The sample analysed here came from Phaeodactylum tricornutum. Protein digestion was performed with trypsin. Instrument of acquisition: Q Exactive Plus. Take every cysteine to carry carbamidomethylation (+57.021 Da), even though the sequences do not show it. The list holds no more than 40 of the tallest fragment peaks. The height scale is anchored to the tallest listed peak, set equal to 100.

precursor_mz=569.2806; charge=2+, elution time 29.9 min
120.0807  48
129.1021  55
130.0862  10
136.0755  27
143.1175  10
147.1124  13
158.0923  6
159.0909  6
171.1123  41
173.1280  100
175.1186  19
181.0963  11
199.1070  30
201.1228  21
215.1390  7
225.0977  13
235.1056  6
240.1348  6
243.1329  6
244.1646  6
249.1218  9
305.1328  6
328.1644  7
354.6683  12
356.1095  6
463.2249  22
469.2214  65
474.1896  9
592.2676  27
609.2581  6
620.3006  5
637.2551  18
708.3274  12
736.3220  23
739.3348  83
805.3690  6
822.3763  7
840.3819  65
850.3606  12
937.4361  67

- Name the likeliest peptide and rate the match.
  {"SIPTFENSSR": "confident"}

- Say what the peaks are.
  - immonium F, 120.0807
- y1-NH3, 158.0923
- PT-CO internal, 171.1123
- a2, 173.1280
- y1, 175.1186
- PT-H2O internal, 181.0963
- PT internal, 199.1070
- b2, 201.1228
- TF internal, 249.1218
- y4, 463.2249
- y8++, 469.2214
- y5, 592.2676
- y6, 739.3348
- y7-H2O, 822.3763
- y7, 840.3819
- y8, 937.4361

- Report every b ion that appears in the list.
  b2.

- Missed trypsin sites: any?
  Count: 0.